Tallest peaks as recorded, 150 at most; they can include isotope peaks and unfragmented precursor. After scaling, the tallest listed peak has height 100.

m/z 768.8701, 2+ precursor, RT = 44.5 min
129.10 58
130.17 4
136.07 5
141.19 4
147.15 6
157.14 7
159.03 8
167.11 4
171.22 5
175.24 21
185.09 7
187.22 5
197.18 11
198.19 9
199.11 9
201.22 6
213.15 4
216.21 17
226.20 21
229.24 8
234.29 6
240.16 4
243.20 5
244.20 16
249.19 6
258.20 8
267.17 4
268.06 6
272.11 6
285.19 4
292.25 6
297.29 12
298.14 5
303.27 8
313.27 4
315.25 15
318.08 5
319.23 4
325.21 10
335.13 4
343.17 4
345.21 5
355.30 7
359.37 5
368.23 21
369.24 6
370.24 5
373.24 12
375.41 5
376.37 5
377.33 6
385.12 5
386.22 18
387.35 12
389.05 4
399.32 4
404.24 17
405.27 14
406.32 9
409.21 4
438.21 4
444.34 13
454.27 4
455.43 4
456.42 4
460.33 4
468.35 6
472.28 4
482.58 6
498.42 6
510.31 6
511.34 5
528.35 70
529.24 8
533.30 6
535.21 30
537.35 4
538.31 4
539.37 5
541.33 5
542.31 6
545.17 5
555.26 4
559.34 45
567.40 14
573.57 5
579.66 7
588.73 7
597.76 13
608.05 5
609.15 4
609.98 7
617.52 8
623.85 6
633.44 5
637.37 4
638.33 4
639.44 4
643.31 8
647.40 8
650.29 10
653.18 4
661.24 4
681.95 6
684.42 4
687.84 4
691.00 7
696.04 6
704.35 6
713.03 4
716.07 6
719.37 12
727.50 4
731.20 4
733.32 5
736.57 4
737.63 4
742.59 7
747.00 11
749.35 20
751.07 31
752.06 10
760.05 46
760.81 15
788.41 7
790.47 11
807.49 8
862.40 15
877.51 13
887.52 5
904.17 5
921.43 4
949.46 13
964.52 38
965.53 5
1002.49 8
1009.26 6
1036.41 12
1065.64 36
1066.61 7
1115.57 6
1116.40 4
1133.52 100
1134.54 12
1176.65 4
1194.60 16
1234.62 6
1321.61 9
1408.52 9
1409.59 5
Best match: KSSTPSSIVDEAC[Carbamidomethyl]R, secure, 99%
Modifications: carbamidomethylation on C13; Monoisotopic mass: 1535.7250 Da; Explained intensity: 30%; Bonds covered: 12 of 13; Observed mass: 1535.726 Da; Residues the ladder does not order: E11-A12
Ions assigned:
mz,ion
1133.52,y10
760.05,precursor-H2O++
535.21,y4
175.24,y1
749.35,y6
386.22,b4-H2O
216.21,b2
404.24,b4
862.40,y7
567.40,y10++
444.34,b9++
949.46,y8
1134.54,y10 iso1
1036.41,y9
650.29,y5
1408.52,y13
1321.61,y12
1002.49,b10
303.27,b3
647.40,a7
788.41,b8
157.14,y1-H2O
1115.57,y10-H2O
1234.62,y11
887.52,b9
1409.59,y13 iso1
1116.40,y10-H2O iso1
335.13,y2
285.19,b3-H2O

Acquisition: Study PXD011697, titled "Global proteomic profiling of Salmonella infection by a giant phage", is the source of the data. The analysed material came from Salmonella phage SPN3US. Sample conditions: material: cells; medium: M9CA medium with glucose. Protease: trypsin. The spectra were recorded on Orbitrap Fusion Lumos. Fragment tolerance: 0.5 m/z.